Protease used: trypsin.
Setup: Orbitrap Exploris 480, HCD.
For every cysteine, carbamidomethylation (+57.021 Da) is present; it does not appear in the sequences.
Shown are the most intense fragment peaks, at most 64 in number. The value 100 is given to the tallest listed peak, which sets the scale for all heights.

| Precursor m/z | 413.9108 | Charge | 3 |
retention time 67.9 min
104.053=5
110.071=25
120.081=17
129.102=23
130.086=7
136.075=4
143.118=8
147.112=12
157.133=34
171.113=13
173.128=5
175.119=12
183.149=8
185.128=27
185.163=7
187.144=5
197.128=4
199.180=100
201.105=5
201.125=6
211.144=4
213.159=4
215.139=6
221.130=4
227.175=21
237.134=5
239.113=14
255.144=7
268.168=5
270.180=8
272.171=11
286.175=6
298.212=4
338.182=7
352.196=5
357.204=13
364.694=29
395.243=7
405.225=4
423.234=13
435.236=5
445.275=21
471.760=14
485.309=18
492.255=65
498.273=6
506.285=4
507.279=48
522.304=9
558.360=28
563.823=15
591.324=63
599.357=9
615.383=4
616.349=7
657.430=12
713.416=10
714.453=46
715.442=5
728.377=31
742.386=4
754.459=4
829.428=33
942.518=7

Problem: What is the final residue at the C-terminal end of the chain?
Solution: Arginine [R].

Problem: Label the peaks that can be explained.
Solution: 175.119: y1 +R, 272.171: y2 +P, 435.236: y3 +Y, 492.255: y4 +G, 591.324: y5 +V, 728.377: y6 +H, 364.694: y6^2, 829.428: y7 +T, 942.518: y8 +L, 471.760: y8^2, 507.279: y9^2 +A, 563.823: y10^2 +I, 227.175: b2 +II, 298.212: b3 +A, 255.144: y2-NH3, 498.273: y9-H2O^2, 199.180: a2, 157.133: int. IA-CO, 185.128: int. IA, 187.144: int. LT-CO, 197.128: int. LT-H2O, 215.139: int. LT, 237.134: int. HV, 239.113: int. TH, 286.175: int. ALT, 338.182: int. THV, 352.196: int. LTH, 423.234: int. ALTH, 110.071: immonium H, 136.075: immonium Y

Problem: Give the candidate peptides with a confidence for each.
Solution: IIALTHVGYPR
Estimated confidence: 99%

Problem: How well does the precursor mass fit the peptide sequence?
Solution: Computed m/z 413.9118, giving -2.4 ppm error.

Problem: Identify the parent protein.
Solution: 5'-nucleotidase (RL4075, Q1MBW9, Rhizobium johnstonii), residues 217 to 227 (other genes whose proteins hold it: 18).

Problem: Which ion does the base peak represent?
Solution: At m/z 199.180 the ion is a2, which denotes the first 2 residues (II), charge 1+, minus CO.

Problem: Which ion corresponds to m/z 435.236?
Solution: The peak at m/z 435.236 comes from y3, that is, the last 3 residues (YPR), charge 1+.